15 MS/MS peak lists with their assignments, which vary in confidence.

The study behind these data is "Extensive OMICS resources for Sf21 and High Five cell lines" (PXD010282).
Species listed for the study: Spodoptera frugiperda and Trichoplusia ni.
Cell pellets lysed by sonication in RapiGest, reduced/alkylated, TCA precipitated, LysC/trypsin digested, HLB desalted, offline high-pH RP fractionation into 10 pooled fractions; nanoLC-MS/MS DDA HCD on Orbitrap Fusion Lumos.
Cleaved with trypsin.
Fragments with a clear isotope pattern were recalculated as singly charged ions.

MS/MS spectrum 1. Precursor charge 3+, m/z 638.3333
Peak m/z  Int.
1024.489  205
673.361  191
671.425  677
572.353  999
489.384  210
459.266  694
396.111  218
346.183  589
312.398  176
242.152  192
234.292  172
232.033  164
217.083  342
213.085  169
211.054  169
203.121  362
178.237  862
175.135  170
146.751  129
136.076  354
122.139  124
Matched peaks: b2 (217.083) | y3 (346.183) | y4 (459.266) | y5 (572.353) | y6 (671.425)
ID: TDVPGGEEVEQVVLIGNR at M+2 [0.90]
PTMs: none | Calculated monoisotopic mass: 1909.9745 Da | Explained intensity: 46% | Bond coverage: 5 of 17

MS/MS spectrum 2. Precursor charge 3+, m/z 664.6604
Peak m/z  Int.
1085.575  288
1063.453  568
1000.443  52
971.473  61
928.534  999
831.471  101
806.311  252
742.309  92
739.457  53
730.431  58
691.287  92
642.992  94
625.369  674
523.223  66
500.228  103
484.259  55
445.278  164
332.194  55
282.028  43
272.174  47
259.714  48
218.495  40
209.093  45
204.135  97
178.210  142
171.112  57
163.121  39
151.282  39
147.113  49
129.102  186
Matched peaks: y1-H2O (129.102) | y1 (147.113) | y2 (204.135) | y3 (332.194) | y4 (445.278) | internal-PTWV (484.259) | b9-H2O++ (523.223) | prec-CH4SO+++ (642.992) | b6 (691.287) | y6 (730.431) | b7-CH4SO (742.309) | b7 (806.311) | y7 (831.471) | y8 (928.534) | b9 (1063.453)
ID: M(ox)GNRTDDKEPTWVLQGK at M+1 [0.99]
PTMs: oxidation on M1 | Calculated monoisotopic mass: 1989.9578 Da | Explained intensity: 63% | Bond coverage: 9 of 16

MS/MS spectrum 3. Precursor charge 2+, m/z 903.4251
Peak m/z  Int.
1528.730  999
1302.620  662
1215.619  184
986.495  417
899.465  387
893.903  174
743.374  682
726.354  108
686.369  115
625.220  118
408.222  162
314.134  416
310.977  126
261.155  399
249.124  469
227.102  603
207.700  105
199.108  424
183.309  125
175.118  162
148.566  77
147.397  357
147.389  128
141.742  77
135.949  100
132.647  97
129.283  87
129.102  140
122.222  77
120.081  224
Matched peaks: Imm-F (120.081) | y1-H2O (129.102) | internal-EP-CO (199.108) | internal-EP (227.102) | a2 (249.124) | y2 (261.155) | internal-PES (314.134) | y3 (408.222) | y6-NH3 (726.354) | y6 (743.374) | y8 (899.465) | y9 (986.495) | y11 (1215.619) | y12 (1302.620) | y14 (1528.730)
ID: FEPESTQSGVSTFFNK at M+1 [0.99]
PTMs: none | Calculated monoisotopic mass: 1803.8315 Da | Explained intensity: 77% | Bond coverage: 8 of 15

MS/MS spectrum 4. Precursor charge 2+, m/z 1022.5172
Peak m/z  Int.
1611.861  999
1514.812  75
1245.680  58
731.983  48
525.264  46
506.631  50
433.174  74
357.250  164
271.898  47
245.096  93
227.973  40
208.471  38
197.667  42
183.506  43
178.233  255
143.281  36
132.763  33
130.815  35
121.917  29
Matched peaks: b2 (245.096) | y3 (357.250) | b4 (433.174) | internal-PPTASA (525.264) | y13 (1245.680) | y16 (1514.812) | y17 (1611.861)
ID: PM(ox)STPPTASASAGSVESLPIK [0.80] / P(ox)MSTPPTASASAGSVESLPIK [0.05]
The site of the modification is ambiguous.

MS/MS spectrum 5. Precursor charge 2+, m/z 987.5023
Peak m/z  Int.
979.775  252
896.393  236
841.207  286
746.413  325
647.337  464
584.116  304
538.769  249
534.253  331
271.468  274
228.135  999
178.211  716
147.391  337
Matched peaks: b2 (228.135) | y5 (534.253) | y6 (647.337) | y7 (746.413)
ID: VQLSTNN(deam)QNNIVLNDTGK at M+1 [0.15] / VQLSTN(deam)NQNNIVLNDTGK at M+1 [0.15] / VQLSTNNQN(deam)NIVLNDTGK at M+1 [0.15] / VQLSTNNQNN(deam)IVLNDTGK at M+1 [0.10]

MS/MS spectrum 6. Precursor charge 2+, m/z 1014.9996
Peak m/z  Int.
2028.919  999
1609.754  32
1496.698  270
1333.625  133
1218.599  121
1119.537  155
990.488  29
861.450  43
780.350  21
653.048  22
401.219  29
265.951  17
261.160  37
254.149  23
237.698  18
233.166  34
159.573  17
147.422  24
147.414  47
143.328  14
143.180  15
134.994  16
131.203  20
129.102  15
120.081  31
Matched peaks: Imm-F (120.081) | a2 (233.166) | b2 (261.160) | b4-H2O (401.219) | y7 (861.450) | y8 (990.488) | y9 (1119.537) | y10 (1218.599) | y11 (1333.625) | y12 (1496.698) | y13 (1609.754)
ID: FLGTLYDVEETINTEQR at M+1 [0.99]
PTMs: none | Calculated monoisotopic mass: 2026.9848 Da | Explained intensity: 42% | Bond coverage: 8 of 16

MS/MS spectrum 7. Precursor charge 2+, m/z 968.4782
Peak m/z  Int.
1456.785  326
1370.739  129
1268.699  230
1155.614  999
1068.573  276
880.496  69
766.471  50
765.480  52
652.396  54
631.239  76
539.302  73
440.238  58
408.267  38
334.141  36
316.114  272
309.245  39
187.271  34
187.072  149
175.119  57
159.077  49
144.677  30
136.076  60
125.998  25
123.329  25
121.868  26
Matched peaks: Imm-Y (136.076) | a2 (159.077) | y1 (175.119) | b2 (187.072) | b3 (316.114) | y3 (440.238) | y4 (539.302) | y5 (652.396) | y6 (765.480) | y7 (880.496) | y9 (1068.573) | y10 (1155.614) | y11 (1268.699) | y13 (1456.785)
ID: DAEYSTISSTDLIVQHR at M+1 [0.99]
PTMs: none | Calculated monoisotopic mass: 1933.9381 Da | Explained intensity: 84% | Bond coverage: 12 of 16

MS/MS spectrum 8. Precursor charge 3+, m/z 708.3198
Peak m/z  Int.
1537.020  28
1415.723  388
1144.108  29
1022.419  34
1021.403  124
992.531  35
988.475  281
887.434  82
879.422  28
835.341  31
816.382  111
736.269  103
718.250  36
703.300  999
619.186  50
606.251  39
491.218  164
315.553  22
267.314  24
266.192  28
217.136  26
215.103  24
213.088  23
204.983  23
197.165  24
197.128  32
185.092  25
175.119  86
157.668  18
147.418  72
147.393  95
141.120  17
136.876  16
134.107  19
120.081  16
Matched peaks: y1 (175.119) | internal-PD-CO (185.092) | internal-PD (213.088) | internal-VD (215.103) | y4 (491.218) | y5 (606.251) | b5-H2O (619.186) | y6 (703.300) | b6-H2O (718.250) | b6 (736.269) | y7 (816.382) | b7 (835.341) | y8 (887.434) | y9 (988.475) | b9 (1021.403)
ID: EAC(cam)M(ox)EVVDAITALPDSNDR at M+1 [0.99]
PTMs: carbamidomethylation on C3 and oxidation on M4 | Calculated monoisotopic mass: 2120.9354 Da | Explained intensity: 69% | Bond coverage: 10 of 18

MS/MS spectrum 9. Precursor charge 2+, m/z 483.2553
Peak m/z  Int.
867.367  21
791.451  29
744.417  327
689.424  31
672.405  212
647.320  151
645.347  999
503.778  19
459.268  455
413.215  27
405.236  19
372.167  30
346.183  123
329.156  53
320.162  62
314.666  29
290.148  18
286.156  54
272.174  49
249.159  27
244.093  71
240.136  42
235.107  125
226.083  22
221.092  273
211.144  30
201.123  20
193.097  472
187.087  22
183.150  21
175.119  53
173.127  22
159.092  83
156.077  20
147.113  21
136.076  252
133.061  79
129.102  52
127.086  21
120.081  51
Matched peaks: Imm-Y (136.076) | Imm-W (159.092) | y1 (175.119) | a2 (193.097) | b2 (221.092) | internal-VW (286.156) | y5-NH3++ (314.666) | b3 (320.162) | y3-NH3 (329.156) | y3 (346.183) | y4 (459.268) | y5 (645.347) | y6 (744.417)
ID: GYVWINGR at M+1 [0.99]
PTMs: none | Calculated monoisotopic mass: 963.4926 Da | Explained intensity: 72% | Bond coverage: 5 of 7

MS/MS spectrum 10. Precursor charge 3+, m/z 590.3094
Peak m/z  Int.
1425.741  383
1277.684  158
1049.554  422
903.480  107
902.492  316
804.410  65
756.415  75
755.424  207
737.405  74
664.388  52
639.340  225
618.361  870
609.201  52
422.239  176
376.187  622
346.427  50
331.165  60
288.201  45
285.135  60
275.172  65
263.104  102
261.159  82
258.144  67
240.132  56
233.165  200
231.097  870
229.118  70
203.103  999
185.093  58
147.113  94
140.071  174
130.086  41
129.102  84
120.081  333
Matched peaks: Imm-F (120.081) | y1-H2O (129.102) | y1-NH3 (130.086) | y1 (147.113) | a2 (203.103) | internal-DL (229.118) | b2 (231.097) | y2-NH3 (258.144) | y4++ (261.159) | internal-FD (263.104) | y2 (275.172) | internal-FH (285.135) | internal-LFD (376.187) | y3 (422.239) | y5 (618.361) | y10++ (639.340) | y6 (755.424) | y7 (902.492) | y8 (1049.554) | y10 (1277.684)
ID: TELFDLFFHPVFQK at M+1 [0.99]
PTMs: none | Calculated monoisotopic mass: 1766.9032 Da | Explained intensity: 80% | Bond coverage: 10 of 13

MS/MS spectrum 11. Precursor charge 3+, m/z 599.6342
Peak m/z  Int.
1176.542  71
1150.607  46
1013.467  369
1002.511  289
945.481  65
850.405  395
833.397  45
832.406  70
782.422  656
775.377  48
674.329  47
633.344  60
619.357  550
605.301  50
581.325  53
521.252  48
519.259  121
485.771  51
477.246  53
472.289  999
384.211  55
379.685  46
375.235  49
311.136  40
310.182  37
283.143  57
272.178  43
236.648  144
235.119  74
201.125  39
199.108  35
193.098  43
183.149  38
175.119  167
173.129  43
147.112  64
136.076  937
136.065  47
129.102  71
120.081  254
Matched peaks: Imm-F (120.081) | Imm-Y (136.076) | internal-SI-CO (173.129) | y1 (175.119) | internal-SI (201.125) | b2 (235.119) | y4++ (236.648) | y5++ (310.182) | y3 (375.235) | y4 (472.289) | b4 (477.246) | b5 (605.301) | y5 (619.357) | b6-H2O (674.329) | b7-H2O (775.377) | y6 (782.422) | b8 (850.405) | y7 (945.481) | y8 (1002.511) | b9 (1013.467) | b10 (1176.542)
ID: HPLEQSTGYYFPSIR at M+2 [0.99]
PTMs: none | Calculated monoisotopic mass: 1793.8737 Da | Explained intensity: 84% | Bond coverage: 10 of 14

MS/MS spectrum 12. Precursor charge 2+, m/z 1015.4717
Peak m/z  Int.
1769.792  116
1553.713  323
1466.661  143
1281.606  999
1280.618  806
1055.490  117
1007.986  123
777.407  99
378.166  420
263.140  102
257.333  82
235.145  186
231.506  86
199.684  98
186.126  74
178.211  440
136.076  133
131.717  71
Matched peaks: Imm-Y (136.076) | a2 (235.145) | b2 (263.140) | b3 (378.166) | y8 (1055.490) | y10 (1280.618) | y12 (1466.661) | y13 (1553.713)
ID: YVDVSGEPQFMETMQLR [0.85]
PTMs: none | Calculated monoisotopic mass: 2028.9285 Da | Precursor error: +0.2 ppm | Explained intensity: 50% | Bond coverage: 6 of 16

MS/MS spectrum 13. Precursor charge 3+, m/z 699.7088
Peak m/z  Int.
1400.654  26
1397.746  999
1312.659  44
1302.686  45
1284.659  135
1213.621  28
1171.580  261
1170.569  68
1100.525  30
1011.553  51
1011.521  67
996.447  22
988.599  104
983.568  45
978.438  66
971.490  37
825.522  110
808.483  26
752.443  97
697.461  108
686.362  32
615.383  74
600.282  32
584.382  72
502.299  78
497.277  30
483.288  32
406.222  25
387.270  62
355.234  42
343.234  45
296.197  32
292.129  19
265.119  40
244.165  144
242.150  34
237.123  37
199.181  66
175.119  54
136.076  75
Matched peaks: Imm-Y (136.076) | y2 (244.165) | y3 (343.234) | internal-QIL (355.234) | b8-H3PO4++ (406.222) | y5 (584.382) | y6 (697.461) | y7-NH3 (808.483) | y7 (825.522) | b9-H2O (978.438) | y8 (988.599) | b9 (996.447) | b10-H3PO4 (1011.553) | b12-H3PO4 (1302.686) | b12 (1400.654)
ID: RKLS(ph)TAGDSLYQILQVPK [0.55] / RKLST(ph)AGDSLYQILQVPK [0.20]
The site of the modification is ambiguous.

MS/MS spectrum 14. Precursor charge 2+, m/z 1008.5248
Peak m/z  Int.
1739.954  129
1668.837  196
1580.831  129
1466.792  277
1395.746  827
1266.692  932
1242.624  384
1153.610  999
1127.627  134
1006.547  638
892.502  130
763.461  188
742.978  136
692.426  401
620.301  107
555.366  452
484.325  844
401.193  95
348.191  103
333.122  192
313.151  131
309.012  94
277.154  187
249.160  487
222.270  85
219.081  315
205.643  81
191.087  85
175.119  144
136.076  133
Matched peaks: Imm-Y (136.076) | y1 (175.119) | a2 (249.160) | b2 (277.154) | b3 (348.191) | y4 (484.325) | y5 (555.366) | b6 (620.301) | y6 (692.426) | y7 (763.461) | y8 (892.502) | y9 (1006.547) | y10 (1153.610) | y11 (1266.692) | y12 (1395.746) | y13 (1466.792) | y14 (1580.831)
ID: YLASNAELFNEAHAPIVR at M+1 [0.99]
PTMs: none | Calculated monoisotopic mass: 2014.0272 Da | Explained intensity: 77% | Bond coverage: 14 of 17

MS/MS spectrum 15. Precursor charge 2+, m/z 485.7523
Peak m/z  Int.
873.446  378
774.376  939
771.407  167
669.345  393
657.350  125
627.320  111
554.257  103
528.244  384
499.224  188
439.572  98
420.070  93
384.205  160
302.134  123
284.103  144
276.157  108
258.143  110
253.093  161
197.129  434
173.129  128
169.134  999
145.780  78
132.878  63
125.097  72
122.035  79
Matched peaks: a2 (169.134) | b2 (197.129) | internal-HD (253.093) | y2-H2O (258.143) | y2 (276.157) | internal-FVH (384.205) | y4 (528.244) | y5 (627.320) | y6 (774.376) | y7 (873.446)
ID: PVFVHDEK [0.99]
PTMs: none | Calculated monoisotopic mass: 969.4920 Da | Precursor error: -2.0 ppm | Explained intensity: 67% | Bond coverage: 5 of 7